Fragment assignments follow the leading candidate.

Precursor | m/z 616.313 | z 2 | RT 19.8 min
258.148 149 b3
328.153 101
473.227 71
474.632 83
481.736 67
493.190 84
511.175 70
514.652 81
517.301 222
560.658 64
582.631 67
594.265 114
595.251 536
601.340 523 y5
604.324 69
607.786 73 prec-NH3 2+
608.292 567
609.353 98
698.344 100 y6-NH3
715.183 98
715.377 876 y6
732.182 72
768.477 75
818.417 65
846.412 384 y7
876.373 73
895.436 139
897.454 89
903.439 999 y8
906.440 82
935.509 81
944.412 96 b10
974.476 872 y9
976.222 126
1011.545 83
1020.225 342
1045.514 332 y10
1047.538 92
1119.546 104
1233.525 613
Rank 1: SVAAGMNPTDLR
Confidence: confident
Molecular formula: C50H86N16O18S
Monoisotopic mass: 1230.6027 Da
Explained intensity: 50%
Residues the ladder does not order: S1-V2, P8-D10, L11-R12

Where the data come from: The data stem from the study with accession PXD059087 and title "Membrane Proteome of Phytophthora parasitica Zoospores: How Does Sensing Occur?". Organism of origin: Phytophthora nicotianae. Recorded for this sample: material: zoospore cell body membrane fraction; time: zoospore stage; medium: V8 liquid medium, then 2% water agar for 7 days, zoospores released in water; extract: membrane-enriched (Mem-PER), SDS-PAGE gel band in-gel tryptic digest. The digestion used trypsin. Tandem mass spectra were obtained on timsTOF Pro.